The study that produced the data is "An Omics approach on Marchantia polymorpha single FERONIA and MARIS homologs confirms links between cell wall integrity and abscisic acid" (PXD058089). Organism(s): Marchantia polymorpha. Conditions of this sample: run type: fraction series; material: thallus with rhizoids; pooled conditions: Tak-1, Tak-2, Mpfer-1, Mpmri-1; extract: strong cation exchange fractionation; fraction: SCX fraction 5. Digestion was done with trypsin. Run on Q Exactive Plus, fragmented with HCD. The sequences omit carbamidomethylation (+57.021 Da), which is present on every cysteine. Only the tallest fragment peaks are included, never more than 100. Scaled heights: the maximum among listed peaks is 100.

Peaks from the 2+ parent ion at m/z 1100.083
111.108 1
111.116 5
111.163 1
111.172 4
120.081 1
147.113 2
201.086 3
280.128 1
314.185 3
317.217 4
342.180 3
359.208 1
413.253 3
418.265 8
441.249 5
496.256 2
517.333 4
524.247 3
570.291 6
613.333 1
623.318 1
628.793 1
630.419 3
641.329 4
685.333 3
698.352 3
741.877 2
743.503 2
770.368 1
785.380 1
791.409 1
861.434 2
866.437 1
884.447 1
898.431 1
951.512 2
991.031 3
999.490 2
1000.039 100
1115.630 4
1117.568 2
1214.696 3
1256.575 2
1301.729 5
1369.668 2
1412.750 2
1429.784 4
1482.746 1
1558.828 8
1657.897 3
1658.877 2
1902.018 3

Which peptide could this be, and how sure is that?
EAPPFVEQSVDQEILVTGIK [99%]

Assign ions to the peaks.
[(1000.039, "y(18)++"), (418.265, "y(4)"), (1558.828, "y(14)"), (570.291, "internal-PPFVE"), (1301.729, "y(12)"), (441.249, "internal-PPFV"), (641.329, "b(6)"), (1115.630, "y(10)"), (317.217, "y(3)"), (517.333, "y(5)"), (1429.784, "y(13)"), (342.180, "internal-PPF"), (630.419, "y(6)"), (1657.897, "y(15)"), (991.031, "y(18)-H2O++"), (524.247, "b(5)-H2O"), (1214.696, "y(11)"), (1902.018, "y(17)"), (698.352, "internal-PPFVEQ"), (201.086, "b(2)"), (951.512, "y(17)++"), (1412.750, "y(13)-NH3"), (147.113, "y(1)"), (743.503, "y(7)"), (613.333, "a(6)"), (623.318, "b(6)-H2O"), (280.128, "b(3)-H2O"), (770.368, "b(7)"), (898.431, "b(8)"), (120.081, "immonium F")]

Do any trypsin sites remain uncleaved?
No site was missed.

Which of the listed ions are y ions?
y1, y3, y4, y5, y6, y7, y10, y11, y12, y13, y14, y15, y17 and y18.